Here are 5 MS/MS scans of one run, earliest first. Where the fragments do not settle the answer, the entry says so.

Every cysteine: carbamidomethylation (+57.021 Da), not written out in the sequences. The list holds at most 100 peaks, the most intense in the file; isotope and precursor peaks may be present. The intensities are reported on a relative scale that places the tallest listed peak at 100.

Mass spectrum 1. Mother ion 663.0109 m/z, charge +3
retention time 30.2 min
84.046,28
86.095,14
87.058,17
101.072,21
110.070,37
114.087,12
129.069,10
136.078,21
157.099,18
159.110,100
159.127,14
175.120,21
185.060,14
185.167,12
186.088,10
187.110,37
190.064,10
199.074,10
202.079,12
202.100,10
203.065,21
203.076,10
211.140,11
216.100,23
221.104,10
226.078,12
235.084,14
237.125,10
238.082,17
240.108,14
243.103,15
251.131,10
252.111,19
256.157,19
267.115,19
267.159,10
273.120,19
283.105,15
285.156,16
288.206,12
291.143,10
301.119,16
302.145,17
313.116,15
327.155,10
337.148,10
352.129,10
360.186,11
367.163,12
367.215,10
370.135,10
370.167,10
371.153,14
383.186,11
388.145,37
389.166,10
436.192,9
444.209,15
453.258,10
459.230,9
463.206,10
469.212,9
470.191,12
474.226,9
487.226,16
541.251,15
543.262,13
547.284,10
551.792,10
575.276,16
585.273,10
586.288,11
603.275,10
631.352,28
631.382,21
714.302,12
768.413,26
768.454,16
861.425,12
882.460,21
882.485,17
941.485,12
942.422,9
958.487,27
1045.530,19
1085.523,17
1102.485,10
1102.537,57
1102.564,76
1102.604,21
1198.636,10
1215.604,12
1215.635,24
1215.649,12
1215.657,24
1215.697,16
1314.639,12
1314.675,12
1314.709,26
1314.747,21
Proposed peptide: SVDSQGVVIGYNHNQTLR
Probability correct: 0.99
Alternative assignments: none in contention
Calculated monoisotopic mass: 1985.9919 Da
Protein match: HugZ family heme oxygenase (RGC63_02925, A0AAW9KCL1)
Peak labels:
| m/z | ion |
|---|---|
| 159.11 | a2 |
| 1102.54 | y9 |
| 388.15 | internal DSQG |
| 110.07 | imm H |
| 187.11 | b2 |
| 631.35 | y5 |
| 84.05 | imm Q-NH3 |
| 768.41 | y6 |
| 1215.64 | y10 |
| 175.12 | y1 |
| 136.08 | imm Y |
| 101.07 | imm Q |
| 882.46 | y7 |
| 273.12 | internal SQG |
| 1045.53 | y8 |
| 87.06 | imm N |
| 302.15 | b3 |
| 1085.52 | y9-NH3 |
| 285.16 | internal QGV |
| 371.15 | b4-H2O |
| 86.10 | imm L/I |
| 543.26 | y9-NH3++ |
| 288.21 | y2 |
| 941.49 | y17-H2O++ |
| 1314.68 | y11 |
| 551.79 | y9++ |
| 389.17 | b4 |
| 1198.64 | y10-NH3 |

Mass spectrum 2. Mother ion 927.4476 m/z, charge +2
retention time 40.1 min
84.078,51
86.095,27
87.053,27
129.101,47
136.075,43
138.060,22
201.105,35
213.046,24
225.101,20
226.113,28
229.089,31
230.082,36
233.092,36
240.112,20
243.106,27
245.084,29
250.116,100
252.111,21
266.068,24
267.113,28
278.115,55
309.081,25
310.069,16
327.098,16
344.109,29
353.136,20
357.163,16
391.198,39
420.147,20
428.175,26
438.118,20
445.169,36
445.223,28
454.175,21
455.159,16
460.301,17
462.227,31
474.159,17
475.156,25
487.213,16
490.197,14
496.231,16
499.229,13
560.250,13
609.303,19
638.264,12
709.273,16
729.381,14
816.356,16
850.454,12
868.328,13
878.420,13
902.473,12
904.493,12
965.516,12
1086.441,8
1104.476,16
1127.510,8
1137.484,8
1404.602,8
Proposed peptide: NYIAFKLDEEAAQNNN
Probability correct: 0.90
Alternative assignments: none in contention
Calculated monoisotopic mass: 1852.8592 Da
Peak labels:
| m/z | ion |
|---|---|
| 250.12 | a2 |
| 278.12 | b2 |
| 136.08 | imm Y |
| 391.20 | b3 |
| 230.08 | y2-NH3 |
| 462.23 | b4 |
| 229.09 | y2-H2O |
| 344.11 | y3-NH3 |
| 445.22 | b4-NH3 |
| 86.10 | imm L/I |
| 87.05 | a1 |
| 609.30 | b5 |
| 560.25 | y5 |
| 850.45 | b7 |
| 965.52 | b8 |

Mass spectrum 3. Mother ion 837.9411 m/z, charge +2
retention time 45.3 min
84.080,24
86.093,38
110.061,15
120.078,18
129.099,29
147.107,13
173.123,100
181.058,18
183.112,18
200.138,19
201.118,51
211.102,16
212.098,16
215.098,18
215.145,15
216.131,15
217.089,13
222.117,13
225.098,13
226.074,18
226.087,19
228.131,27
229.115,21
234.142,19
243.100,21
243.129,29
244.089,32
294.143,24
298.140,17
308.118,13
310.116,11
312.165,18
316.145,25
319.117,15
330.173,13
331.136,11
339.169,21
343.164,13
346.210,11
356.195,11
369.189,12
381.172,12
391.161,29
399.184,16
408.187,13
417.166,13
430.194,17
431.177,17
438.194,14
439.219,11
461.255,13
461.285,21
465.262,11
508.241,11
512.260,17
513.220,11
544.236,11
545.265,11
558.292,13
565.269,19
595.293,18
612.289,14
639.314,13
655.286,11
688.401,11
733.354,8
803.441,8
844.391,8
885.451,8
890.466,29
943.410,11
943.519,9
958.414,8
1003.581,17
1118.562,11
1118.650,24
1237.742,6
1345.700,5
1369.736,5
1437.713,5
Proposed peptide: SLENLDLSDVQNISK
Probability correct: 0.50
Alternative assignments: SLENLDISDVQNISK (confidence 0.50)
Peak labels, assuming the first:
| m/z | ion |
|---|---|
| 173.12 | a2 |
| 201.12 | b2 |
| 890.47 | y8 |
| 84.08 | imm K-NH3 |
| 461.29 | y4 |
| 234.14 | y2 |
| 183.11 | b2-H2O |
| 312.17 | b3-H2O |
| 430.19 | internal SDVQ |
| 431.18 | internal DLSD |
| 1003.58 | y9 |
| 216.13 | y2-H2O |
| 147.11 | y1 |
| 330.17 | b3 |
| 343.16 | internal NLD |
| 356.20 | internal QNI |
| 655.29 | b6-NH3 |
| 688.40 | y6 |
| 1118.56 | y10 |
| 803.44 | y7 |
| 1345.70 | y12 |

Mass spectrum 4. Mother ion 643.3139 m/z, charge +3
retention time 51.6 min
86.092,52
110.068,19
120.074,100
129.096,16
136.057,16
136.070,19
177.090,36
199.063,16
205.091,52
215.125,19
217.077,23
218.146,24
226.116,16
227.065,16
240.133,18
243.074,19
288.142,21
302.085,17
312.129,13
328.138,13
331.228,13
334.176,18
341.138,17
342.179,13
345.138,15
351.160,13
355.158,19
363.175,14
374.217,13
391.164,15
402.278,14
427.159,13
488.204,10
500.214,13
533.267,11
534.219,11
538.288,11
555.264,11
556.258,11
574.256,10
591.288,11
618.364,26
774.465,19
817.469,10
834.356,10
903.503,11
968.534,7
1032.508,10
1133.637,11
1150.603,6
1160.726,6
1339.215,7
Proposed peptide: GFGFVEMQEEGVSEAIAK
Probability correct: 0.90
Alternative assignments: none in contention
Calculated monoisotopic mass: 1926.9033 Da
Peak labels:
| m/z | ion |
|---|---|
| 205.09 | b2 |
| 618.36 | y6 |
| 218.15 | y2 |
| 774.47 | y8 |
| 391.16 | b4-H2O |
| 402.28 | y4 |
| 331.23 | y3 |
| 903.50 | y9 |
| 1032.51 | y10 |

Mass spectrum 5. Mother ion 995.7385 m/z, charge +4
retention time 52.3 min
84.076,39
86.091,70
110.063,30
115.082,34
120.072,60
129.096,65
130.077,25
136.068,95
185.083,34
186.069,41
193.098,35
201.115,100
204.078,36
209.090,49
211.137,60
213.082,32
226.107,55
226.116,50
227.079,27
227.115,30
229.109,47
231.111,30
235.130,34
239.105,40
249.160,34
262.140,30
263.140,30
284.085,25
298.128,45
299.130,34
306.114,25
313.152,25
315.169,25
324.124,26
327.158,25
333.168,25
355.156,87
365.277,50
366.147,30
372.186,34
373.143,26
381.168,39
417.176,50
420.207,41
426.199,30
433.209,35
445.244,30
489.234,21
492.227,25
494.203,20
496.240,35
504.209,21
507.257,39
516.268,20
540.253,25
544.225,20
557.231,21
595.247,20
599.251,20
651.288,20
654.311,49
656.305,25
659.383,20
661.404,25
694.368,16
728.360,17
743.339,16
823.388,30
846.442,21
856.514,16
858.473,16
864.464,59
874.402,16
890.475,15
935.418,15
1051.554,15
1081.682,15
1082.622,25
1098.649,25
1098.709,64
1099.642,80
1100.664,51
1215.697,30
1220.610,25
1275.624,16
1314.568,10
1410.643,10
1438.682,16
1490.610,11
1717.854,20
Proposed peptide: HTEKPFENEYYNKEEEGIYVDITTGEPLFSSADK
Probability correct: 0.90
Alternative assignments: none in contention
Calculated monoisotopic mass: 3978.8323 Da
Protein match: Peptide methionine sulfoxide reductase MsrA/MsrB (msrAB, O25011)
Peak labels:
| m/z | ion |
|---|---|
| 864.46 | y8 |
| 654.31 | y6 |
| 420.21 | y4 |
| 239.11 | b2 |
| 507.26 | y5 |
| 496.24 | b4 |
| 426.20 | b7-H2O++ |
| 262.14 | y2 |
| 492.23 | b8++ |
| 315.17 | y3-H2O |
| 333.17 | y3 |
| 489.23 | y5-H2O |
| 846.44 | y8-H2O |
| 1438.68 | b11 |
| 1410.64 | a11 |

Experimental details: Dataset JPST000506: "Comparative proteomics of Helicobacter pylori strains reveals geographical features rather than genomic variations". Sample details: organism: Helicobacter pylori. Protease used: trypsin.